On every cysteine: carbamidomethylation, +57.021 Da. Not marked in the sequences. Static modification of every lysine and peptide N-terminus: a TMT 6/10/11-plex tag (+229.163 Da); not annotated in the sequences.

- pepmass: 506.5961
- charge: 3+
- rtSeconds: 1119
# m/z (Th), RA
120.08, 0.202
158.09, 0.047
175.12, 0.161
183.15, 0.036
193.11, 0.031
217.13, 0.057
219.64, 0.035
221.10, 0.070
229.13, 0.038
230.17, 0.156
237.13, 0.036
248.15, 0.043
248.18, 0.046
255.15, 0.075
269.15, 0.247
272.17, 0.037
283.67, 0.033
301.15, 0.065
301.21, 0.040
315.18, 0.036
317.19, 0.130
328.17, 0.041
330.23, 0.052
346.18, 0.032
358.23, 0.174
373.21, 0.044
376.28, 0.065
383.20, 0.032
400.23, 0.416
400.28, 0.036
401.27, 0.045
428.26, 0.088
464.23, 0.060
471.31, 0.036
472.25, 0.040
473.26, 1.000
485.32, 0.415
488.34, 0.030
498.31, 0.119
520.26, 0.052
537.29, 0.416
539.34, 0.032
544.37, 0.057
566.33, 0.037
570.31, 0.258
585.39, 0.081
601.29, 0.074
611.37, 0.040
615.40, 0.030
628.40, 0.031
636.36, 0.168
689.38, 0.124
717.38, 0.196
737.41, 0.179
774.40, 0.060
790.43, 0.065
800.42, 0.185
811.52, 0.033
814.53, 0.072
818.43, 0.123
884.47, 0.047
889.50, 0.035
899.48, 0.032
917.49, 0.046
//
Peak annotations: 120.08 is immonium F; 158.09 is y1-NH3; 175.12 is y1; 229.13 is y2-NH3; 230.17 is intact tag; 237.13 is internal VH; 269.15 is y5-CH4SO²⁺; 301.15 is y5²⁺; 317.19 is y3; 328.17 is internal PFT-H2O; 330.23 is a1; 346.18 is internal PFT; 358.23 is b1; 400.23 is y4-CH4SO; 464.23 is y4; 473.26 is b2; 537.29 is y5-CH4SO; 570.31 is b3; 601.29 is y5; 636.36 is y6-CH4SO; 689.38 is a4; 717.38 is b4; 737.41 is y7-CH4SO; 790.43 is a5; 800.42 is b5-H2O; 818.43 is b5; 884.47 is y8-CH4SO; 889.50 is a6; 899.48 is b6-H2O; 917.49 is b6
Putative peptide: QDPFTVHM(ox)AAR
Estimated probability: 99%
Lower-ranked matches: none found
Modified residues: oxidation on M8
Molecular formula: C63[13C]4H105N18[15N]O19S
Calculated monoisotopic mass: 1516.7659 Da
Matched intensity: 70%
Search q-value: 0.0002

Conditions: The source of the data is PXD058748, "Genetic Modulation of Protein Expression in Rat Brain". The sample originates from Rattus norvegicus. Recorded for this sample: material: whole brain. Protease for the digest: trypsin. Recorded with HCD fragmentation (instrument: Orbitrap Fusion).